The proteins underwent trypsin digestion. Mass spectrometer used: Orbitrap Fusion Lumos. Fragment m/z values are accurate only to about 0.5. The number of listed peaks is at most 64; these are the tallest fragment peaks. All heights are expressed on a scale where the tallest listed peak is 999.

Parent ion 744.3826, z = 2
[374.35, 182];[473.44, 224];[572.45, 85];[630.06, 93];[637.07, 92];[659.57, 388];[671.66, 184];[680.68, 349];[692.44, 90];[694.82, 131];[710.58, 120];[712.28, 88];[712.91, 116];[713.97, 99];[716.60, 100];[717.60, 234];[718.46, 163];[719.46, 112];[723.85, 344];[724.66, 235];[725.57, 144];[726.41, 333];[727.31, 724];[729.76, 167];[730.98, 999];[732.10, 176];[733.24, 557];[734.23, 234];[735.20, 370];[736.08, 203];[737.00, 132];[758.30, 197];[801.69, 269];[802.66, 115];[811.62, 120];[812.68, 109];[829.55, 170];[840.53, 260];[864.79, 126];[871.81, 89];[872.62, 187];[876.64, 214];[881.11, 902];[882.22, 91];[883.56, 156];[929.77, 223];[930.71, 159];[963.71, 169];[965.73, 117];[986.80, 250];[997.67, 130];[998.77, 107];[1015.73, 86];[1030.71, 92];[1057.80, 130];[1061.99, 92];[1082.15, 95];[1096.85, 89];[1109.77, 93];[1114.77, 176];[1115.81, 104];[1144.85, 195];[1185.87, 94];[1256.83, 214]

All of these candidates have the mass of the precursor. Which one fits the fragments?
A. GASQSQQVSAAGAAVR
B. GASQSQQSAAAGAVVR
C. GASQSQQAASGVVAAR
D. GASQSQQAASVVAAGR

Answer: D
Ion types: b and y; matched: 9 for A, 9 for B, 10 for C and 16 for D.

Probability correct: 0.99
Assigned peaks:
374.35  y4+
473.44  y5+
572.45  y6+
637.07  y13++
659.57  y7+
680.68  y14++
735.20  p-H2O++
801.69  y9+
802.66  y9+ 13C
811.62  b9-H2O+
829.55  b9+
929.77  y10+
930.71  y10+ 13C
997.67  b11-H2O+
1015.73  b11+
1057.80  y11+
1114.77  b12+
1115.81  b12+ 13C
1144.85  y12+
1185.87  b13+
1256.83  b14+